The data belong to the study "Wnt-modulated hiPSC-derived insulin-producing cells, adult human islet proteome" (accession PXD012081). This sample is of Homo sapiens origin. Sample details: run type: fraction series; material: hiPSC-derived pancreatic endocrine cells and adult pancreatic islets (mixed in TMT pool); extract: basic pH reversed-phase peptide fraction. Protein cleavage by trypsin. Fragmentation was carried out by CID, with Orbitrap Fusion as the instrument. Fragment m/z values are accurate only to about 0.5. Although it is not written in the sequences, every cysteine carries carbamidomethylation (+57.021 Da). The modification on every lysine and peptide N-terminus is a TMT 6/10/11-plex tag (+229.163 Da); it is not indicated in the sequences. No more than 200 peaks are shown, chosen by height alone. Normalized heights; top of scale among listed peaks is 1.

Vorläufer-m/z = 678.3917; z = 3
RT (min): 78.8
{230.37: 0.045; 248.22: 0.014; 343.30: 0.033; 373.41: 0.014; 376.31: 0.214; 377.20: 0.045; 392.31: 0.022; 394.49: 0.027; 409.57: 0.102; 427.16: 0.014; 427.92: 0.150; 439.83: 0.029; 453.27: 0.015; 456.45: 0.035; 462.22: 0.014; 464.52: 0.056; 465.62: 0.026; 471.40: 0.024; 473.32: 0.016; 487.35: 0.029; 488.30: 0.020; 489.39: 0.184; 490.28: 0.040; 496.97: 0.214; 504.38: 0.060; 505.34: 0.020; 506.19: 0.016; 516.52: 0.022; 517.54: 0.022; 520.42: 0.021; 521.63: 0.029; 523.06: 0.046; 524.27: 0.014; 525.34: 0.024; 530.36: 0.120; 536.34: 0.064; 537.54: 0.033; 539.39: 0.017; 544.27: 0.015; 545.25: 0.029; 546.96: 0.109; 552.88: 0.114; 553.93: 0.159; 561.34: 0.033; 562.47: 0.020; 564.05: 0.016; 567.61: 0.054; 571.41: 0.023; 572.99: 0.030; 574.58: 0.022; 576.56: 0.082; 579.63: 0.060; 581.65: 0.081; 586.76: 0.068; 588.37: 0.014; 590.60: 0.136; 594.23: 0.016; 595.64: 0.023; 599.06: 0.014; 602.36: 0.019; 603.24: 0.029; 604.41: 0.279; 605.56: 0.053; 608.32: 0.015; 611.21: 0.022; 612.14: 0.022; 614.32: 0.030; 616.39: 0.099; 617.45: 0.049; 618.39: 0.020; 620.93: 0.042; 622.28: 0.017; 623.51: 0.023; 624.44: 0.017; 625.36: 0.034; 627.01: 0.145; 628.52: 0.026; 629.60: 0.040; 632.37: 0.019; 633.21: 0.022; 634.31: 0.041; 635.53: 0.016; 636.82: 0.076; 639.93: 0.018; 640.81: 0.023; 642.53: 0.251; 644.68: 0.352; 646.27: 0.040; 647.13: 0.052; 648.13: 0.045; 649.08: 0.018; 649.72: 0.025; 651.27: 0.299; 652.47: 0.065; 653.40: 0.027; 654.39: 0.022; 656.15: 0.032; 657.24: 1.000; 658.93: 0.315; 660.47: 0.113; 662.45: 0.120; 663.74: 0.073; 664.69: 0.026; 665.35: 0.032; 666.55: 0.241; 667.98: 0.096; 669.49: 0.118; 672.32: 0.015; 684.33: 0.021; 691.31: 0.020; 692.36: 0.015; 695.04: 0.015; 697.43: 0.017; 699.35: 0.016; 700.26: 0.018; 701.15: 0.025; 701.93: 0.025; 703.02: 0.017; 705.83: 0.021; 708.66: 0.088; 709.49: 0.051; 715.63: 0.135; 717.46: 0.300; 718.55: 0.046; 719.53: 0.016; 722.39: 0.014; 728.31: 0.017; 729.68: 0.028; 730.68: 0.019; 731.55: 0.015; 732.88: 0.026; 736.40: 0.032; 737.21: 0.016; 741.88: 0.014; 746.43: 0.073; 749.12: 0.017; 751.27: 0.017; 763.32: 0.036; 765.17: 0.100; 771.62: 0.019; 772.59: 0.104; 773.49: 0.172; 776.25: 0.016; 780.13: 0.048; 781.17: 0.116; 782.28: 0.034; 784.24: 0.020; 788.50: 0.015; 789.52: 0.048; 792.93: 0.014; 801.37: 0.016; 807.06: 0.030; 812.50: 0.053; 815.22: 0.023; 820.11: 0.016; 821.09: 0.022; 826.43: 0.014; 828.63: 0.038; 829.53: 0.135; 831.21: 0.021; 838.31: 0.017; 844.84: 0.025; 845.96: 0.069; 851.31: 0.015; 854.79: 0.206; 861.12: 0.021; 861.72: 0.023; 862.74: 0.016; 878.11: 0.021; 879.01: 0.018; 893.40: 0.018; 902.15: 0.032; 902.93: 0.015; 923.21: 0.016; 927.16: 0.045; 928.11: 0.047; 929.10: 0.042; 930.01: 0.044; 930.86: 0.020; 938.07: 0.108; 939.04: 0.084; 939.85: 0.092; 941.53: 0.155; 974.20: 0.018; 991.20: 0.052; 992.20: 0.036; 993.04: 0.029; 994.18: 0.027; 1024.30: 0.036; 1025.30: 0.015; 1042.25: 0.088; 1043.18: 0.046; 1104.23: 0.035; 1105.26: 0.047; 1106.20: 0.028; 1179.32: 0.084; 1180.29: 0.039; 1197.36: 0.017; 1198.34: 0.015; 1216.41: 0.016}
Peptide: LLCPVETHHIDIK
Confidence: very high, 99%
Other contenders: none
Mods: only the fixed ones; Calculated monoisotopic mass: 2032.1545 Da; Mass error: -0.6 ppm; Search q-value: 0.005; Measured neutral mass: 2032.153 Da; Residues whose order the peaks leave open: P4-V5, T7-H8
Peak identities: 658.93 b9++, 717.46 y4, 604.41 y3, 376.31 y1, 489.39 y2, 941.53 b6, 427.92 y5++, 590.60 b8++, 715.63 b10++, 829.53 b12++, 546.96 y7++, 616.39 b3, 605.56 y3 isotope, 812.50 b5, 617.45 b3 isotope, 718.55 y4 isotope, 377.20 y1 isotope, 490.28 y2 isotope, 456.45 b2, 343.30 b1